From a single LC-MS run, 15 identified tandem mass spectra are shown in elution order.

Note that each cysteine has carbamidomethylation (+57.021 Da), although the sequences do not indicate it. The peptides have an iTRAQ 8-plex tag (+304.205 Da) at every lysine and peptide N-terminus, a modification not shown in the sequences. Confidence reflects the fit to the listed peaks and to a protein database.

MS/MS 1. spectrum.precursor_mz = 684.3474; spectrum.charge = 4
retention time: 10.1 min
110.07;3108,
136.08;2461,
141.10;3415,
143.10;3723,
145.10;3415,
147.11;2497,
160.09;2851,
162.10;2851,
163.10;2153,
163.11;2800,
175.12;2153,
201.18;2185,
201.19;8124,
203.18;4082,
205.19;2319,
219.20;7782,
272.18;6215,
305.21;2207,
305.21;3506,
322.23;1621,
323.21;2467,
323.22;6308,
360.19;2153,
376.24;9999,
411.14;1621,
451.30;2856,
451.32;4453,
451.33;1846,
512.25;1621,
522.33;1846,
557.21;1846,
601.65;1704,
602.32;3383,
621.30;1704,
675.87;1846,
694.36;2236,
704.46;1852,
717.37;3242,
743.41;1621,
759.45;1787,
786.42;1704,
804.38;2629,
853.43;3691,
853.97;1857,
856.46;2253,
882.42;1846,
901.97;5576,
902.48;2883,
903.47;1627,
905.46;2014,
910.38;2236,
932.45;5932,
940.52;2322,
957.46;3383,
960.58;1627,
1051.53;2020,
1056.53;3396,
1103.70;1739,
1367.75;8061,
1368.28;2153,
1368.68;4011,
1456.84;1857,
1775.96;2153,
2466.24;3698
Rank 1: APEDSQPPEENFEQQKPR, confident, 99%
Ion assignments:
175.12,y1
272.18,y2
305.21,intact tag
376.24,b1
601.65,y12^3+
675.87,y8^2+
704.46,y3
717.37,b4
853.43,y11^2+
901.97,y12^2+
932.45,b6
957.46,y13-NH3^2+
960.58,y5

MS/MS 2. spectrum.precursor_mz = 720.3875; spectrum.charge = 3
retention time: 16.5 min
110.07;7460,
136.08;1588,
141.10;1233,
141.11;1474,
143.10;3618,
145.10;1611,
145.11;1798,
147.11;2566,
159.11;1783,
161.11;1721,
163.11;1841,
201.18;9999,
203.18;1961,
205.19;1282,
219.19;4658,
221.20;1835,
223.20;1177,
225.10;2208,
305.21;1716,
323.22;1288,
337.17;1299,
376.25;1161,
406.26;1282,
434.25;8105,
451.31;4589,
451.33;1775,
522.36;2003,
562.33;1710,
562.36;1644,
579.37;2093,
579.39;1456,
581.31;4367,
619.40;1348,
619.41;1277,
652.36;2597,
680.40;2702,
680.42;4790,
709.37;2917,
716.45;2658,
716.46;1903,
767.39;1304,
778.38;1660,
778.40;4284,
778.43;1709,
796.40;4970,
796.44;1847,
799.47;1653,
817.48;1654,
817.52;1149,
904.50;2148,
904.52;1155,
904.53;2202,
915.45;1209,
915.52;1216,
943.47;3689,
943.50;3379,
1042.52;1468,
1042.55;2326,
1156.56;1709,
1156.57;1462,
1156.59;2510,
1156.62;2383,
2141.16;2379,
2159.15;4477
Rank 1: EFAGSFVNVSHTQK, confident, 99%
Ion assignments:
110.07,Imm-H
305.21,intact tag
406.26,a1
434.25,b1
451.31,y1
562.36,y2-NH3
579.37,y2
581.31,b2
652.36,b3
680.42,y3
709.37,b4
778.40,b5-H2O
796.40,b5
799.47,y4-H2O
817.48,y4
904.52,y5
943.47,b6
1042.55,b7
1156.59,b8
2159.15,precursor

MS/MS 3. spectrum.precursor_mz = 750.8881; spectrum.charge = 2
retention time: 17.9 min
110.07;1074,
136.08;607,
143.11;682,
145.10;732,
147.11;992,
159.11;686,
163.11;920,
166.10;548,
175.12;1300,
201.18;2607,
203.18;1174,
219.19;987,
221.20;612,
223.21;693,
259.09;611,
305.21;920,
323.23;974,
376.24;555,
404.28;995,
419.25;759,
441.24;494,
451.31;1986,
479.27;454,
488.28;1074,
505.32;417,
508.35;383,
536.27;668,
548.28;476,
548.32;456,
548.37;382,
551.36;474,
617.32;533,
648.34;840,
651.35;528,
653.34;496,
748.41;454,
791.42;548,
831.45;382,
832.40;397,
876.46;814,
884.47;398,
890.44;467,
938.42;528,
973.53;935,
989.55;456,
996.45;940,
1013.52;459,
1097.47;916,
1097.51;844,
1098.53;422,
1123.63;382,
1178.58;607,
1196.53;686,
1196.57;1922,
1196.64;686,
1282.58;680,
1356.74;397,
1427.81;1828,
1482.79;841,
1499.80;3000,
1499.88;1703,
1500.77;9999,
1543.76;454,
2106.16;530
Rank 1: VTSYEEEALR, probable, 90%
Ion assignments:
136.08,Imm-Y
175.12,y1
404.28,b1
488.28,y4
505.32,b2
617.32,y5
884.47,b5
996.45,y8
1013.52,b6
1097.51,y9

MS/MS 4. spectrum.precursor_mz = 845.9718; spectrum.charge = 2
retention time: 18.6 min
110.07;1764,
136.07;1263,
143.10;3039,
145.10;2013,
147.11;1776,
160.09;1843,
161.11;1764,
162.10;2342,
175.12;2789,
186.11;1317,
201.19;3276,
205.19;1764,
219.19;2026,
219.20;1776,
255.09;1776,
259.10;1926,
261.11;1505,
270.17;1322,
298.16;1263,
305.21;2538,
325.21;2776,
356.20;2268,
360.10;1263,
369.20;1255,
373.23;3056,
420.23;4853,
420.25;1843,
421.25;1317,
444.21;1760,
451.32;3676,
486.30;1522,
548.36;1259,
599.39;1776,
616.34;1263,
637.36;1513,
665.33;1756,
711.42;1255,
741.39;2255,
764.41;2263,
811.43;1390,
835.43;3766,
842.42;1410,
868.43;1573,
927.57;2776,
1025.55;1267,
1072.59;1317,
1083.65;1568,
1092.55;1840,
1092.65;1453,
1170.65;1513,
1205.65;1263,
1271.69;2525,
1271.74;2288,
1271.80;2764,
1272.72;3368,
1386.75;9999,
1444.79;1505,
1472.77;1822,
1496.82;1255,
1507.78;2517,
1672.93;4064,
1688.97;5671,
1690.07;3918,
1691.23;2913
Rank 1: DTSGVAGTVLIPTR, probable, 90%
Organism: Arachis hypogaea
Ion assignments:
175.12,y1
420.25,y8-NH3^2+
486.30,y4
599.39,y5
665.33,b4
764.41,b5
927.57,y9
1083.65,y11
1205.65,b10
1271.74,y13

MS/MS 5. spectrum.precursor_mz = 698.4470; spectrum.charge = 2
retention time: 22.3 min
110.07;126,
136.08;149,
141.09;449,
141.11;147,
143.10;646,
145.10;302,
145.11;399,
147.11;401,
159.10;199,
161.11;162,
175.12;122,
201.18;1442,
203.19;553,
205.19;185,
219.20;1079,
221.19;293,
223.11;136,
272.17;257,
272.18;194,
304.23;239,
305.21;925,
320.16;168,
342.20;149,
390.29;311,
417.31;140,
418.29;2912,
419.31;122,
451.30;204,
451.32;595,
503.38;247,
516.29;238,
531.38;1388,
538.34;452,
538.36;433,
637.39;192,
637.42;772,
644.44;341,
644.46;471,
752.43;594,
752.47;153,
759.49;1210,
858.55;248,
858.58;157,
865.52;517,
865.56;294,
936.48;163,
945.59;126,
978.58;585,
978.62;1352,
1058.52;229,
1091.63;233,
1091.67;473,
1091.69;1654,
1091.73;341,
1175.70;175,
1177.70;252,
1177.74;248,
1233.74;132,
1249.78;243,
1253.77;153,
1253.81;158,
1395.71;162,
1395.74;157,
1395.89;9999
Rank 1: ILIDVSK, probable, 95%
Ion assignments:
305.21,intact tag
342.20,internal LID
418.29,b1
451.32,y1
503.38,a2
531.38,b2
637.42,y3
644.46,b3
759.49,b4
858.55,b5
865.52,y5
945.59,b6
978.62,y6

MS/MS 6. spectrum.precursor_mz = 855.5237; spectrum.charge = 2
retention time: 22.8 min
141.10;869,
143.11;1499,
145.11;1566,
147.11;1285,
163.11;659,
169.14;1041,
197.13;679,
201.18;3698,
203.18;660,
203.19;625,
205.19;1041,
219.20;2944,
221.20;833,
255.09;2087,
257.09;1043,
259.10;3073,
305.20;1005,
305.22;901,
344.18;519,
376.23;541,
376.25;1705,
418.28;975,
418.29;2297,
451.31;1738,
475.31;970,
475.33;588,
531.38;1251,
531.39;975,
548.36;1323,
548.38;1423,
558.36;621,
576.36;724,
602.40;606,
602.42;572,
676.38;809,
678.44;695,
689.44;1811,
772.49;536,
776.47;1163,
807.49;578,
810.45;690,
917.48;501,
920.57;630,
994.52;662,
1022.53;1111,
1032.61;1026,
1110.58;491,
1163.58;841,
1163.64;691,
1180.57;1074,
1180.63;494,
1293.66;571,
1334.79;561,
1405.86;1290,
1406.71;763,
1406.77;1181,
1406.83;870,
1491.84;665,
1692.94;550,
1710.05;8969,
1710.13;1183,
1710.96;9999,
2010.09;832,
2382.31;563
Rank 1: AVTITLEVQK, probable, 90%
Ion assignments:
376.25,b1
451.31,y1
475.31,b2
548.38,a3
558.36,b3-H2O
576.36,b3
678.44,y3
689.44,b4
772.49,b5-H2O
807.49,y4
920.57,y5
1032.61,b7
1334.79,y9
1710.05,precursor

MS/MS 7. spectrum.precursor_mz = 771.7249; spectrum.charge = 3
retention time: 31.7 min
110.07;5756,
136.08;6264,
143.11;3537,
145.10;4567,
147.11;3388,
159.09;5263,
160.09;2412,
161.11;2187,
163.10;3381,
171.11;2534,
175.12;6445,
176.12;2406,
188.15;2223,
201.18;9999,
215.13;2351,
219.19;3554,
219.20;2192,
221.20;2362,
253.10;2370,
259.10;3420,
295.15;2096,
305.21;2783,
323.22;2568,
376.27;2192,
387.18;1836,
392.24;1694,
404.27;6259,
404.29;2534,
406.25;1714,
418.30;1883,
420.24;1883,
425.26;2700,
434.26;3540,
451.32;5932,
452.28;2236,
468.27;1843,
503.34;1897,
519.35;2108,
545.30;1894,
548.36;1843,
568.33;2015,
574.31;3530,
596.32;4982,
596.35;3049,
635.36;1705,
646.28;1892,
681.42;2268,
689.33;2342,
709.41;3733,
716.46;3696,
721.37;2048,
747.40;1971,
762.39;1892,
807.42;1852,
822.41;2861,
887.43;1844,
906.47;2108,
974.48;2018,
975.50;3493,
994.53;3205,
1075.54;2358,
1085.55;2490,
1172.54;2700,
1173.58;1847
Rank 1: VVVNYDFPTGVEDYVHR, probable, 90%
Ion assignments:
110.07,Imm-H
136.08,Imm-Y
175.12,y1
295.15,y2-NH3
404.27,b1
574.31,y4
689.33,y5
716.46,b4
974.48,y8
994.53,b6

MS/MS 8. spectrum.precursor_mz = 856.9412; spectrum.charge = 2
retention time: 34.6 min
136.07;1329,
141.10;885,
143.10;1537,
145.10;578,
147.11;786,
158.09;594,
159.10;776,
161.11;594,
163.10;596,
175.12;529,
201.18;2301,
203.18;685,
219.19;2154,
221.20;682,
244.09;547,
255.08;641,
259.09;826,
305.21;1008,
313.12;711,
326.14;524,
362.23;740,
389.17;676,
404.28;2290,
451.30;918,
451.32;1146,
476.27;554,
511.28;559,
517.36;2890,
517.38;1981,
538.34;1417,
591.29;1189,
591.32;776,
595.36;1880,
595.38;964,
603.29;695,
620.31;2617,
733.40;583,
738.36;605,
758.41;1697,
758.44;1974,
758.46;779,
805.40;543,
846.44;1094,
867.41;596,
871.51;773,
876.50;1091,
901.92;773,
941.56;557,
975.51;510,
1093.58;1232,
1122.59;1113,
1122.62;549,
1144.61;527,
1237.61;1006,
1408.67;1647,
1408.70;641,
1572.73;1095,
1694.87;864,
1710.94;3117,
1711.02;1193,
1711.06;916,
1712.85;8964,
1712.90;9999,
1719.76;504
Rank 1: GNDFELIPFGSGR, probable, 90%
Ion assignments:
158.09,y1-NH3
175.12,y1
305.21,intact tag
362.23,b1
476.27,b2
603.29,y6-NH3
620.31,y6
733.40,y7
738.36,b4
867.41,b5
975.51,y9
1093.58,b7
1122.59,y10
1237.61,y11

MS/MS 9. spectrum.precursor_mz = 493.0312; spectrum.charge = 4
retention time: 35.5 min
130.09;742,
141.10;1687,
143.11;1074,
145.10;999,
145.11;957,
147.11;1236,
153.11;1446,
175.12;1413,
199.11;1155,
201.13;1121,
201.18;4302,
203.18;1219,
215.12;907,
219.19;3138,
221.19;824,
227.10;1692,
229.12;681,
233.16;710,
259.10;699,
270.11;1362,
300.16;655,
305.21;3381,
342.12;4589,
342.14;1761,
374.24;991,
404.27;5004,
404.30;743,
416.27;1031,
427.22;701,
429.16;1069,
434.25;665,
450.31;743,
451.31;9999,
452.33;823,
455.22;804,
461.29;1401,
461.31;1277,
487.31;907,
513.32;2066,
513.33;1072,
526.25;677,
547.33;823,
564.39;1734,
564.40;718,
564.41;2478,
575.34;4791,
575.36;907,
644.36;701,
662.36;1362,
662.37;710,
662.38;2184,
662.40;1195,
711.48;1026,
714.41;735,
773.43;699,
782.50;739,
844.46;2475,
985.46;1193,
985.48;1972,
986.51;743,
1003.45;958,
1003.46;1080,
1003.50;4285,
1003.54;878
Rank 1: VGNSPEDIAAFLK, confident, 99%
Ion assignments:
300.16,internal DIA
305.21,intact tag
404.27,b1
429.16,internal SPED
451.31,y1
461.31,b2
526.25,internal PEDIA
564.40,y2
575.34,b3
644.36,b4-H2O
662.38,b4
711.48,y3
782.50,y4
985.48,b7-H2O
1003.50,b7

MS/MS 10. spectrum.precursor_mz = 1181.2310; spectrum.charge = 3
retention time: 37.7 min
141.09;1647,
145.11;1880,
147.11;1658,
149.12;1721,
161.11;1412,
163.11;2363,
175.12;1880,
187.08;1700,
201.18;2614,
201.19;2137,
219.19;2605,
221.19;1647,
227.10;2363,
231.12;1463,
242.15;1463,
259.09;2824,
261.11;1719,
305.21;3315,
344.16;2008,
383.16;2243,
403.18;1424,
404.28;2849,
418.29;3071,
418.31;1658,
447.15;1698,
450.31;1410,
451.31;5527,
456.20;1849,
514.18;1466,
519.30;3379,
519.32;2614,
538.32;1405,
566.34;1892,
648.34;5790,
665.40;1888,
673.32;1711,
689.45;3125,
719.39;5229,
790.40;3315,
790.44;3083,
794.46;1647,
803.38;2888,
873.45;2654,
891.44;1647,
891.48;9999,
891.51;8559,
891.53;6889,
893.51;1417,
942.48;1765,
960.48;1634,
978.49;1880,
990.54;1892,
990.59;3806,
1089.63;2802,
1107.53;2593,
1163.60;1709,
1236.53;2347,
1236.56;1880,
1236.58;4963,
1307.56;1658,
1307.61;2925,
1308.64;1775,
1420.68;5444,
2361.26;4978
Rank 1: VDEAATSEEALNADASQDAEMVVPEVDK, confident, 99%
Ion assignments:
227.10,internal PE
259.09,internal EE
404.28,b1
447.15,internal DAEM
451.31,y1
519.32,b2
566.34,y2
648.34,b3
665.40,y3
719.39,b4
790.44,b5
794.46,y4
873.45,b6-H2O
891.48,b6
891.51,y5
960.48,b7-H2O
978.49,b7
990.59,y6
1089.63,y7
1107.53,b8
1236.58,b9
1307.61,b10
1420.68,b11

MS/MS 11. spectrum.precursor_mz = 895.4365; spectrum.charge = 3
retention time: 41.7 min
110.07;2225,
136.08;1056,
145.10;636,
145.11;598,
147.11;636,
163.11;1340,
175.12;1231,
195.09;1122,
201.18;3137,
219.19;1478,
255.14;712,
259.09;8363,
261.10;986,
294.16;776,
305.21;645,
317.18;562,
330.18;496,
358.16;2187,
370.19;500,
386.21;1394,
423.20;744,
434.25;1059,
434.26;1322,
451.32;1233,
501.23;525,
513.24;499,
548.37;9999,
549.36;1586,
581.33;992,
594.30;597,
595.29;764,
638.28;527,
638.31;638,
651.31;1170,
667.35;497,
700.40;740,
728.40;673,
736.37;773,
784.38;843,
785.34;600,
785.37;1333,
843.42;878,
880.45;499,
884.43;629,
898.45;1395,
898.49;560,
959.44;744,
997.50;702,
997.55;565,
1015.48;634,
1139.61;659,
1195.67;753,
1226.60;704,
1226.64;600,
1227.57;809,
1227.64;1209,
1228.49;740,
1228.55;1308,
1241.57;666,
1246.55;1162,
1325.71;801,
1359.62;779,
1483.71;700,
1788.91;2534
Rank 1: EFFDDGSGSIVSAAVIFHDNPR, confident, 99%
Ion assignments:
110.07,Imm-H
175.12,y1
255.14,y2-NH3
305.21,intact tag
386.21,y3
434.25,b1
501.23,y4
513.24,internal IFHD
581.33,b2
638.31,y5
700.40,a3
728.40,b3
785.37,y6
843.42,b4
880.45,y7-H2O
898.45,y7
997.50,y8
1015.48,b6
1139.61,y10
1226.64,y11
1228.55,b9-H2O
1246.55,b9
1325.71,y12
1359.62,b10

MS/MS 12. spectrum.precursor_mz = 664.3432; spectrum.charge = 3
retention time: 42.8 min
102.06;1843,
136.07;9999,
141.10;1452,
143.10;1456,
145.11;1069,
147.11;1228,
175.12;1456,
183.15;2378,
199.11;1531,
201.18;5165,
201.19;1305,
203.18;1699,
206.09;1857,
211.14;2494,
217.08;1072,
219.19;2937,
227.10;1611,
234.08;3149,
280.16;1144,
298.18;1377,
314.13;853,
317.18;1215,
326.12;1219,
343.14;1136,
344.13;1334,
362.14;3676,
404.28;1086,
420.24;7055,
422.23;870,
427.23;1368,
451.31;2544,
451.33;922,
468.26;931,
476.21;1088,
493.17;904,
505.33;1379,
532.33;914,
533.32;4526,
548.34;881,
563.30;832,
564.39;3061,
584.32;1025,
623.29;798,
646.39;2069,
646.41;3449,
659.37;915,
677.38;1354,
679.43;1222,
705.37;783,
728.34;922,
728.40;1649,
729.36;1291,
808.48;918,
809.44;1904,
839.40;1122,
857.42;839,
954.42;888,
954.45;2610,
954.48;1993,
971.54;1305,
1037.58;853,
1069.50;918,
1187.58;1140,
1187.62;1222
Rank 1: DLLYIDPESGYVFR, confident, 99%
Ion assignments:
102.06,Imm-E
136.07,Imm-Y
175.12,y1
314.13,internal PES
420.24,b1
505.33,a2
533.32,b2
584.32,y4
646.41,b3
839.40,y7-H2O
857.42,y7
954.48,y8
1037.58,b6
1069.50,y9

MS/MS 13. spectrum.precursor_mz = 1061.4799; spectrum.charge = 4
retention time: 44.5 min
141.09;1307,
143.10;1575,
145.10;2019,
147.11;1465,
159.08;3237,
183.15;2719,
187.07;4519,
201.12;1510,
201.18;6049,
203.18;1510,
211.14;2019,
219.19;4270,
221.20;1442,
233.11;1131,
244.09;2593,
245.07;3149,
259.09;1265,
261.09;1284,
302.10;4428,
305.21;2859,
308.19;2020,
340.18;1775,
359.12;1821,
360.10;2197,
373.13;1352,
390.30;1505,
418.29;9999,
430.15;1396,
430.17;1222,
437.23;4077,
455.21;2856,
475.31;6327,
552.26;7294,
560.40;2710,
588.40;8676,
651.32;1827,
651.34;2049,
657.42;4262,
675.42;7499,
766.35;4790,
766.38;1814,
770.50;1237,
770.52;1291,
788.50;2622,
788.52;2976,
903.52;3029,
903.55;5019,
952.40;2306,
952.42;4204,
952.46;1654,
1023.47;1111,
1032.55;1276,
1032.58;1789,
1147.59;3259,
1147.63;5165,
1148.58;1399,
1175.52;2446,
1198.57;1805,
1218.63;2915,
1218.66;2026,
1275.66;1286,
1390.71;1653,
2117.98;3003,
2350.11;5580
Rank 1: LGLSIDEDAGDADADMPPLEDVDADAEGSKMEEVD, probable, 90%
Ion assignments:
233.11,y2
244.09,internal DAG
302.10,internal DAD
305.21,intact tag
308.19,internal PPL
340.18,internal PLE
359.12,internal DAGD
360.10,internal DED
390.30,a1
418.29,b1
455.21,internal PLED
475.31,b2
552.26,internal PPLED
560.40,a3
588.40,b3
657.42,b4-H2O
675.42,b4
770.50,b5-H2O
788.52,b5
903.55,b6
1032.58,b7
1147.63,b8
1218.66,b9
1275.66,b10
1390.71,b11
2350.11,y19

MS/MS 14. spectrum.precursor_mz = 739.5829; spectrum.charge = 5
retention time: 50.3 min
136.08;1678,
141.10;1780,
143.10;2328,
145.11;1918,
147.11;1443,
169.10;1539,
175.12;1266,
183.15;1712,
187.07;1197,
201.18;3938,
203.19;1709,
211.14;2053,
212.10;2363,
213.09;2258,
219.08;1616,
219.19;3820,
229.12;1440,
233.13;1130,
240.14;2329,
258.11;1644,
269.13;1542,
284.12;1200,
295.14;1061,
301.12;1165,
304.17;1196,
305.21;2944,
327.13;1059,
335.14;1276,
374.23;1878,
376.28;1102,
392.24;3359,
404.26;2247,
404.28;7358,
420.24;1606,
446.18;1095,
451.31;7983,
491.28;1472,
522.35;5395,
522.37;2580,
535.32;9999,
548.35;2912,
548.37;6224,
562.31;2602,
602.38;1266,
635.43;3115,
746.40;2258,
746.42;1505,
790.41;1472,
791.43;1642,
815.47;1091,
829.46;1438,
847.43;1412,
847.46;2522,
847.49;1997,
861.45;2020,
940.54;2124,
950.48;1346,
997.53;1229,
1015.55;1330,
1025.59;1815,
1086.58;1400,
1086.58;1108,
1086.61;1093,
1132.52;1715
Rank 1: VMPNTPAAVGEAASVMSLGGAATEEDANLIAK, probable, 90%
Organism: Arachis hypogaea
Ion assignments:
305.21,intact tag
376.28,a1
404.28,b1
451.31,y1
522.35,y2
535.32,b2
635.43,y3
746.42,b4
829.46,b5-H2O
847.46,b5
997.53,b7-H2O
1015.55,b7
1086.58,b8

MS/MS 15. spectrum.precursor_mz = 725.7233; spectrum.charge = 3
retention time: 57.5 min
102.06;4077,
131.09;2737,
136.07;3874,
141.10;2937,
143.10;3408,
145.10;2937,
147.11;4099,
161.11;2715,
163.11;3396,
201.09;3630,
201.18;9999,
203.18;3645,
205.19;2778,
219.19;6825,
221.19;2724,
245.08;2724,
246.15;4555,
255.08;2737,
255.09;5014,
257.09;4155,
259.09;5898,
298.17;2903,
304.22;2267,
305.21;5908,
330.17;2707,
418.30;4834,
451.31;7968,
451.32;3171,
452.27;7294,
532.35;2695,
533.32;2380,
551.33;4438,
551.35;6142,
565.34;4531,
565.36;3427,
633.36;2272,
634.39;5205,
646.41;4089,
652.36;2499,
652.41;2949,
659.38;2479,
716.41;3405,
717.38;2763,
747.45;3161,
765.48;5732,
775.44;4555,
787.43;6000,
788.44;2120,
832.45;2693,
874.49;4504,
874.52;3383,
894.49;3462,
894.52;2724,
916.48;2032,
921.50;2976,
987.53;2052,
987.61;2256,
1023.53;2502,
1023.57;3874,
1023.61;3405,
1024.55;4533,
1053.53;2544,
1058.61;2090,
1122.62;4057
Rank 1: FVTIEEVMDEIKN, confident, 99%
Organism: Arachis hypogaea
Ion assignments:
102.06,Imm-E
452.27,b1
551.35,b2
565.36,y2
634.39,b3-H2O
652.41,b3
765.48,b4
894.52,b5
1023.57,b6
1122.62,b7

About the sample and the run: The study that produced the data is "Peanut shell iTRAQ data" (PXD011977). The material is from Arachis hypogaea. Sample details: run type: fraction series; material: shell; extract: high-pH reversed-phase peptide fraction; itraq channels: mixed treatment conditions. Cleaved with trypsin. MS/MS acquired on TripleTOF 5600.